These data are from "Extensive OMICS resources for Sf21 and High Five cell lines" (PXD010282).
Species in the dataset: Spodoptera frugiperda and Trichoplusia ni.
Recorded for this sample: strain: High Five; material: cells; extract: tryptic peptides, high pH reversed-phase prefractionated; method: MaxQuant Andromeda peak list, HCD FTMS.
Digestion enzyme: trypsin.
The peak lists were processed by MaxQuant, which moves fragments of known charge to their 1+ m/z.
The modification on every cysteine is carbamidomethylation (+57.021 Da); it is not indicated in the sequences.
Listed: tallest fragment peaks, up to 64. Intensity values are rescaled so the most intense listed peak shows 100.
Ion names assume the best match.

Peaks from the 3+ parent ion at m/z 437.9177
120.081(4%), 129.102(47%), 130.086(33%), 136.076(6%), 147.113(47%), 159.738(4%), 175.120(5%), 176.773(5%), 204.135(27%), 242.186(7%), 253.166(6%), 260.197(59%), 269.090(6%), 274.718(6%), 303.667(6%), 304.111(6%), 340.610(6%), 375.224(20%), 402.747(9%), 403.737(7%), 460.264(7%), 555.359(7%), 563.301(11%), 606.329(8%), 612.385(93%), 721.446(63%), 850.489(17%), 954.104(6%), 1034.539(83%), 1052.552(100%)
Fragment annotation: 147.113 [y1]; 260.197 [y2]; 375.224 [y3]; 563.301 [y5]; 555.359 [b5]; 612.385 [b6]; 850.489 [b8]; 1052.552 [b10]; 129.102 [y1-H2O]; 130.086 [y1-NH3]; 242.186 [y2-H2O]; 253.166 [b2-NH3]; 460.264 [b9-H2O++]; 1034.539 [b10-H2O]
Shortlist: {"IRTLAGHTSDLK": 0.99}
Modified residues: none | Calculated monoisotopic mass: 1310.7306 Da | Precursor mass error: +0.5 ppm | Intensity explained: 76% | Bonds covered: 7 of 11 | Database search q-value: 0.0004 | Protein: Ferritin light chain (Fer2LCH, A0A7E5WUT2) | Position in protein: 194-205 | Species: Trichoplusia ni | Neutral mass: 1310.731 Da